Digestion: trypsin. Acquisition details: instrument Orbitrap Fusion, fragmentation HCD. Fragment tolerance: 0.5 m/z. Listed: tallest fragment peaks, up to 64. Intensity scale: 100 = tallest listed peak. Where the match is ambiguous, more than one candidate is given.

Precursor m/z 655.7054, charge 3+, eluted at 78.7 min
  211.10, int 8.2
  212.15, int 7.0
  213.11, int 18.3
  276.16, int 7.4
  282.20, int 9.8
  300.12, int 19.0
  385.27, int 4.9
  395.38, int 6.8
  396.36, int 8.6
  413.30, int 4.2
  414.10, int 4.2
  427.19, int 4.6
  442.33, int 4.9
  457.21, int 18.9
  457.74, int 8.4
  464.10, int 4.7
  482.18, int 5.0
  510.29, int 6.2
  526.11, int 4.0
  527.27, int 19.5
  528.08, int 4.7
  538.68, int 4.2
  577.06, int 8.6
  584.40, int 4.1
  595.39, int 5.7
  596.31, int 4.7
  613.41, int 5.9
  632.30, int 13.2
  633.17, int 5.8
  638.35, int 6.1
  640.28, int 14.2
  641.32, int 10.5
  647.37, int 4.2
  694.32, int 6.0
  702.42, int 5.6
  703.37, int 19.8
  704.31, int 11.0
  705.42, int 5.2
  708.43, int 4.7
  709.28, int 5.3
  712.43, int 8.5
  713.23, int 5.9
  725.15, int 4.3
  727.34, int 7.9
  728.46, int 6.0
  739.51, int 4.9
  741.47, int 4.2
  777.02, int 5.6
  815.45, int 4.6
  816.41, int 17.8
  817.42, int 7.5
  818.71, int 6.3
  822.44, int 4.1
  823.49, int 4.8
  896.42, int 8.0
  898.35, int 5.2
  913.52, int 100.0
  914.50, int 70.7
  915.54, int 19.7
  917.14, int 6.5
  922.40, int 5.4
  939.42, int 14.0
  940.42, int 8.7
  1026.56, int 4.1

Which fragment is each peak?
{"y2 +TR": 276.16, "y5 +NLE": 632.30, "y6 +A": 703.37, "y7 +L": 816.41, "y8 +P": 913.52, "y8^2": 457.21, "y9 +I": 1026.56, "y14^2": 777.02, "b2 +IV": 213.11, "b3 +S": 300.12, "b4 +L": 413.30, "b5 +P": 510.29, "b7 +DS": 712.43, "b9 +LN": 939.42, "b10^2 +I": 527.27, "b3-H2O": 282.20, "b7-H2O": 694.32, "a4": 385.27, "y5 isotope": 633.17, "y6 isotope": 704.31, "y7 isotope": 817.42, "y8 isotope": 914.50, "b9 isotope": 940.42}

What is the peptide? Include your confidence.
1) IVSLPDSLNIPLANLETR, firm

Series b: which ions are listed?
b2, b3, b4, b5, b7, b9 and b10.